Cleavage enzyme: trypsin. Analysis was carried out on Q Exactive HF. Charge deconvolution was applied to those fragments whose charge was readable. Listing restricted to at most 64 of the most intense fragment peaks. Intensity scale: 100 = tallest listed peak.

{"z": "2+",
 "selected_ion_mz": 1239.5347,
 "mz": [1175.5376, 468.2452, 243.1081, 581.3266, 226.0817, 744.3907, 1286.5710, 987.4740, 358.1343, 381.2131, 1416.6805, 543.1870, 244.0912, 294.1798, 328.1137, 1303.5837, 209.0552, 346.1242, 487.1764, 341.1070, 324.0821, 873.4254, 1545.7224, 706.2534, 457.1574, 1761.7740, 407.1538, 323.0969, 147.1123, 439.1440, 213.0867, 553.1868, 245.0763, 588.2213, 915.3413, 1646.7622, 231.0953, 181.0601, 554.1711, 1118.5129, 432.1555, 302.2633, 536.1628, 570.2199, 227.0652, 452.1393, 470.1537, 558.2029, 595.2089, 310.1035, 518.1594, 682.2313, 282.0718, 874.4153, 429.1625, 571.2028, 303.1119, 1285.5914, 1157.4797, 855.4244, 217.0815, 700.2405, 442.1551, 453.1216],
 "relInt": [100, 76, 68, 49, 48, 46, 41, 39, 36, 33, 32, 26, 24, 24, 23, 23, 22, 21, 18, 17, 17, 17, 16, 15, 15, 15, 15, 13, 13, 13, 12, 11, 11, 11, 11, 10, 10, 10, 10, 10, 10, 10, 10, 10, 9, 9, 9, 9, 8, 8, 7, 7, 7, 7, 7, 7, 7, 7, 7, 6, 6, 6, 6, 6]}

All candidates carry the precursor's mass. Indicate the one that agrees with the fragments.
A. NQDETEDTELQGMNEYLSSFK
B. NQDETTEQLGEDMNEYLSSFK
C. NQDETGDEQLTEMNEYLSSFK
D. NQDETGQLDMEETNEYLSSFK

Selected: A, NQDETEDTELQGMNEYLSSFK. Matched b and y ions per candidate: 19 for A, 13 for B, 13 for C and 12 for D.

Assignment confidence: confident, 99%
Fragment assignments: 1175.5376 -> y_10, 468.2452 -> y_4, 243.1081 -> b_2, 581.3266 -> y_5, 226.0817 -> b_2-NH3, 744.3907 -> y_6, 1286.5710 -> y_11-NH3, 987.4740 -> y_8, 358.1343 -> b_3, 381.2131 -> y_3, 1416.6805 -> y_12, 244.0912 -> int QD, 294.1798 -> y_2, 328.1137 -> int DET-H2O, 1303.5837 -> y_11, 346.1242 -> int DET, 487.1764 -> b_4, 341.1070 -> b_3-NH3, 873.4254 -> y_7, 1545.7224 -> y_13, 1761.7740 -> y_15, 407.1538 -> int NEY, 147.1123 -> y_1, 213.0867 -> int ET-H2O, 245.0763 -> int DE, 588.2213 -> b_5, 1646.7622 -> y_14, 231.0953 -> int ET, 1118.5129 -> y_9, 432.1555 -> int GMNE, 570.2199 -> b_5-H2O, 227.0652 -> int DE-H2O, 470.1537 -> b_4-NH3, 571.2028 -> b_5-NH3, 303.1119 -> int GMN, 1285.5914 -> y_11-H2O, 855.4244 -> y_7-H2O, 217.0815 -> int DT, 700.2405 -> b_6-NH3